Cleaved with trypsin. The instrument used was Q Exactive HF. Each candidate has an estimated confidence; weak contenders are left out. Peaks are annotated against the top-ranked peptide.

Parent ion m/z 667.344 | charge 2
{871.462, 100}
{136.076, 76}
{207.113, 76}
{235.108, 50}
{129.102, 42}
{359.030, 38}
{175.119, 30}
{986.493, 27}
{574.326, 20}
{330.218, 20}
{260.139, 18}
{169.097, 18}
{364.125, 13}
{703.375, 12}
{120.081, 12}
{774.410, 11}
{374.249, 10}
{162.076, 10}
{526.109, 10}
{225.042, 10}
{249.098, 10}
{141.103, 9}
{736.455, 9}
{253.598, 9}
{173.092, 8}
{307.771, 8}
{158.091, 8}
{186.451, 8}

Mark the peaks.
871.462 y8, 136.076 immonium Y, 207.113 a2, 235.108 b2, 175.119 y1, 986.493 y9, 574.326 y5, 169.097 int. PA, 703.375 y6, 774.410 y7, 374.249 y3, 141.103 int. PA-CO, 158.091 y1-NH3

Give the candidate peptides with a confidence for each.
AYIDPAEAEKAR
Conf.: almost certain, 99%

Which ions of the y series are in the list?
y1, y3, y5, y6, y7, y8 and y9.

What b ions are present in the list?
b2.